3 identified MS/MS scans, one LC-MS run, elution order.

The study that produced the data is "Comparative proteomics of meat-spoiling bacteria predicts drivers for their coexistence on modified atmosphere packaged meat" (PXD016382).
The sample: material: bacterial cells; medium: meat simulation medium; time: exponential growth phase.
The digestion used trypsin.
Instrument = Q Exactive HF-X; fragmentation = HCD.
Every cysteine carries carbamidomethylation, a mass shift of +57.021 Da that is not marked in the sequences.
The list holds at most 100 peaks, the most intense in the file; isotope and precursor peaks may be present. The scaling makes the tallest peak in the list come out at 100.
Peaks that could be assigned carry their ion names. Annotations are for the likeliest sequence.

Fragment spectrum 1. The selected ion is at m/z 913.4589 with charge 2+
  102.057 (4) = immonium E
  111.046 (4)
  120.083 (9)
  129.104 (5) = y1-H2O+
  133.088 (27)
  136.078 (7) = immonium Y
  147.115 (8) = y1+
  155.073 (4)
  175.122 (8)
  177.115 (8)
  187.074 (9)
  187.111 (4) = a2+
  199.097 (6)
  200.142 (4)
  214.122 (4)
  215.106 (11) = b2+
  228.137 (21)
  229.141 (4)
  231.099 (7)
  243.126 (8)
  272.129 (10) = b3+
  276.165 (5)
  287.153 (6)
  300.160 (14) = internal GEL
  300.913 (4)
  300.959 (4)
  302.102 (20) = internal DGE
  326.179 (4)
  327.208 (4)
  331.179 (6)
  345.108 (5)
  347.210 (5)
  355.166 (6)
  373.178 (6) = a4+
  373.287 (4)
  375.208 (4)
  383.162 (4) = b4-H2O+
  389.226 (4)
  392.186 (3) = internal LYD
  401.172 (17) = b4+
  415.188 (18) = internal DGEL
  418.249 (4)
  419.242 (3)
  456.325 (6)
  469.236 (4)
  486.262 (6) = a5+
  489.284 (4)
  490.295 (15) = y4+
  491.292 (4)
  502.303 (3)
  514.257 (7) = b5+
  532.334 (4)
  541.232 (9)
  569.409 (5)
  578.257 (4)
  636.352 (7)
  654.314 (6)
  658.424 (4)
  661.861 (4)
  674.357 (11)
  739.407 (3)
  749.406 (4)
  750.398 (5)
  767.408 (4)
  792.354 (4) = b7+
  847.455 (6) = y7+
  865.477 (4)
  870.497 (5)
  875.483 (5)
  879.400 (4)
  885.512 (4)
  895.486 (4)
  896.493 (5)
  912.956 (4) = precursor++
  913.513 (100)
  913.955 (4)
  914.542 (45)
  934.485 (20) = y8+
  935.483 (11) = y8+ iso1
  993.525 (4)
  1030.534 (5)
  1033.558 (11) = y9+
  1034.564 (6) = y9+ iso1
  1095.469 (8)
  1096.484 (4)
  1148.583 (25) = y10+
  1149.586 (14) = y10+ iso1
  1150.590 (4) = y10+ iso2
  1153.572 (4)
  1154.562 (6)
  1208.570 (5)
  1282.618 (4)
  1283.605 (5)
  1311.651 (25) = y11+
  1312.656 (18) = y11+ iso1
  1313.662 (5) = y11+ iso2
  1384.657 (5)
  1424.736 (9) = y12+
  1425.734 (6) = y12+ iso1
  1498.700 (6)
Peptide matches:
1. VDGELYDVSDEITLEK via the M+1 peak (99%)

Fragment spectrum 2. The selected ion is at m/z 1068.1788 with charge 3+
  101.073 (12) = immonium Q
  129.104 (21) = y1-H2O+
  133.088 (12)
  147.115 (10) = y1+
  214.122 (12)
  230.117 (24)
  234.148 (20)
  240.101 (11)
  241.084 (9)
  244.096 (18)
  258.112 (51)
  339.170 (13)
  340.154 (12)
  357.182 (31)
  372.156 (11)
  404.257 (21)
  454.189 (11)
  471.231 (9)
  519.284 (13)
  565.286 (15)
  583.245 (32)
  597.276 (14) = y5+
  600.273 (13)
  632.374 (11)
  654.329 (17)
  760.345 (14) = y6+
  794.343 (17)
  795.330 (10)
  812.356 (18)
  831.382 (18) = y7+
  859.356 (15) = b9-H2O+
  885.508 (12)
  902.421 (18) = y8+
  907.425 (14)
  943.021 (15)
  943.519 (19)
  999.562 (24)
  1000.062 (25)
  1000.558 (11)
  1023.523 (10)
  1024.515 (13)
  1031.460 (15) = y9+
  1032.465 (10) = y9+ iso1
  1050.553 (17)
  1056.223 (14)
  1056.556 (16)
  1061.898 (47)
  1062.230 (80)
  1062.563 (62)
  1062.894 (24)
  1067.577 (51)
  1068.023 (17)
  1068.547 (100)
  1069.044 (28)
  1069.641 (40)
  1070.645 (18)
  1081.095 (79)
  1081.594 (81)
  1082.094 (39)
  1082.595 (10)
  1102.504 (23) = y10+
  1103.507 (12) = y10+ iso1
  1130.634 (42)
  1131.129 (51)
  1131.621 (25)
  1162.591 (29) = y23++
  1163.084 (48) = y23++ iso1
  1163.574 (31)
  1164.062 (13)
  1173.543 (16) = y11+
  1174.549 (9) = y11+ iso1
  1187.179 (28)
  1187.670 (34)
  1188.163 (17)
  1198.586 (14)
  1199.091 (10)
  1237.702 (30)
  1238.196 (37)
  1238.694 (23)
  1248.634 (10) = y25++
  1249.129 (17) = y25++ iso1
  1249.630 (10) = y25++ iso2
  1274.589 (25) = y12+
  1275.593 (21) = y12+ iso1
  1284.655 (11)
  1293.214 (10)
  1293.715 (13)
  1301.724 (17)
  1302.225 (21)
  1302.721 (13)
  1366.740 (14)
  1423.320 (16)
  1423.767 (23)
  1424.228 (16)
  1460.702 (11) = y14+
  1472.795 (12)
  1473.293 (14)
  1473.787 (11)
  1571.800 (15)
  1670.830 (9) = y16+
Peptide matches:
1. SDSQDTATAPNGGKAEPLSVTAAEAAYGDMFK via the M+2 peak (98%)

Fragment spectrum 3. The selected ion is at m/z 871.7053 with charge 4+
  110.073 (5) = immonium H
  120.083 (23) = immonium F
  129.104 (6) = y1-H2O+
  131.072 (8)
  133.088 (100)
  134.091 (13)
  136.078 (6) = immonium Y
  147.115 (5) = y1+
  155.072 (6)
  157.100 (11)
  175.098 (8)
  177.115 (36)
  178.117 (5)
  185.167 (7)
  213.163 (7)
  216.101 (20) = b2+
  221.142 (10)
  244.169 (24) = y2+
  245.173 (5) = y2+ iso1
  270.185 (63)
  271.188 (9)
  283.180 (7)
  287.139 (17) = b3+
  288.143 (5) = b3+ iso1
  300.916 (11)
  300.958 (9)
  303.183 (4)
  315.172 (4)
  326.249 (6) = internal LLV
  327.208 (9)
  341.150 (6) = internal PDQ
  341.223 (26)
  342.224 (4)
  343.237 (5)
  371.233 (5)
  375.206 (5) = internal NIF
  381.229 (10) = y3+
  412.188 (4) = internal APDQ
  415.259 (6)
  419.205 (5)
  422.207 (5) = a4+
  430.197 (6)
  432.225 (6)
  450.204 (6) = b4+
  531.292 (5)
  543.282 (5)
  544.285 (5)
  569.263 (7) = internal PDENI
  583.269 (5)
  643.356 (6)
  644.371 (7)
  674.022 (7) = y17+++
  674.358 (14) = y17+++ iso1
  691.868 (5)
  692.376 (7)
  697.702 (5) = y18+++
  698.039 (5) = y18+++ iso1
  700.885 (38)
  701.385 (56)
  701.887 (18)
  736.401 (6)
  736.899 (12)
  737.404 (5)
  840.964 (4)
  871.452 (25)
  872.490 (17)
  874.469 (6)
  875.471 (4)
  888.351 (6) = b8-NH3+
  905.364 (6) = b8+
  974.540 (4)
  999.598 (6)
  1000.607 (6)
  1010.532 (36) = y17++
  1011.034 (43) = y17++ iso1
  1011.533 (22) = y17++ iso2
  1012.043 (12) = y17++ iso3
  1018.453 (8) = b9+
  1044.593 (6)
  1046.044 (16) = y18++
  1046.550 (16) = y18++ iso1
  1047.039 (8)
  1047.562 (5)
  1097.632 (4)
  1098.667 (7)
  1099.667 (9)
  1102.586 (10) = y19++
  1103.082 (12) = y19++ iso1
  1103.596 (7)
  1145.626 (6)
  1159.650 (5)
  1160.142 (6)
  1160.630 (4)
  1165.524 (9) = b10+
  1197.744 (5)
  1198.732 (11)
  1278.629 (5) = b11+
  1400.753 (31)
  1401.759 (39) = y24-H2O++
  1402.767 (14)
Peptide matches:
1. TNAYPDENIFIIAPDQMTYQIEHALLVHPK via the M+2 peak (90%)